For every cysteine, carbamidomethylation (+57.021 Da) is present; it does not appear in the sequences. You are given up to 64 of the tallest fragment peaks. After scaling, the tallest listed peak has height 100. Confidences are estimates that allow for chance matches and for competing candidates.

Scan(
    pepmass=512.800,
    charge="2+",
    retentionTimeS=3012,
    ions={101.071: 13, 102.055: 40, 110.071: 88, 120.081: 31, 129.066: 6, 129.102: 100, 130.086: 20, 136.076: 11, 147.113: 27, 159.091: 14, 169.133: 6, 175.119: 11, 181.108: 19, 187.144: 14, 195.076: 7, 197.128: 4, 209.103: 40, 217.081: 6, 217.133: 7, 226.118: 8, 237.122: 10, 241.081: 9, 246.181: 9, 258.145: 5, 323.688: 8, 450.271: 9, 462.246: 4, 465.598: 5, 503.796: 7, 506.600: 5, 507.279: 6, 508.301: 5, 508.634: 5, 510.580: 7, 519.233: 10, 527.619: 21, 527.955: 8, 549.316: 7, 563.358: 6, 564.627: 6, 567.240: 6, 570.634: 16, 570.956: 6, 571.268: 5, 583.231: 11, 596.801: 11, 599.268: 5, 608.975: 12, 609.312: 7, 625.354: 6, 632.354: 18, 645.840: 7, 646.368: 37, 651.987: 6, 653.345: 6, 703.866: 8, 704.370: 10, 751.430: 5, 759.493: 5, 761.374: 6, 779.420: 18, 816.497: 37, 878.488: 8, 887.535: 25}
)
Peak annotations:
y(1)+ 147.113
y(2)+ 246.181
y(4)+ 450.271
y(5)+ 563.358
y(8)+ 816.497
y(9)+ 887.535
b(2)+ 209.103
b(5)+ 462.246
b(7)+ 632.354
b(8)+ 779.420
b(9)+ 878.488
y(1)-H2O+ 129.102
y(1)-NH3+ 130.086
a(2)+ 181.108
p-H2O++ 503.796
internal AG-CO 101.071
internal AG 129.066
internal PV-CO 169.133
internal PV 197.128
internal AGP 226.118
imm(H) 110.071
imm(F) 120.081
Leading candidate: HAGPVIGFVK [0.99]
Modifications: none; Chemical formula: C49H77N13O11; Calculated mass: 1023.5866 Da; Bond coverage: 7 of 9; Neutral mass: 1023.585 Da; Residues whose order the peaks leave open: G3-V5

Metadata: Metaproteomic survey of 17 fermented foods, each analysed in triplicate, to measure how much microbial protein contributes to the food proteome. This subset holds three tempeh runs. Recorded for this sample: material: tempeh; extract: SDS lysate, S-Trap tryptic peptides. Digested with trypsin. Which instrument and fragmentation? Orbitrap Exploris 480 and HCD.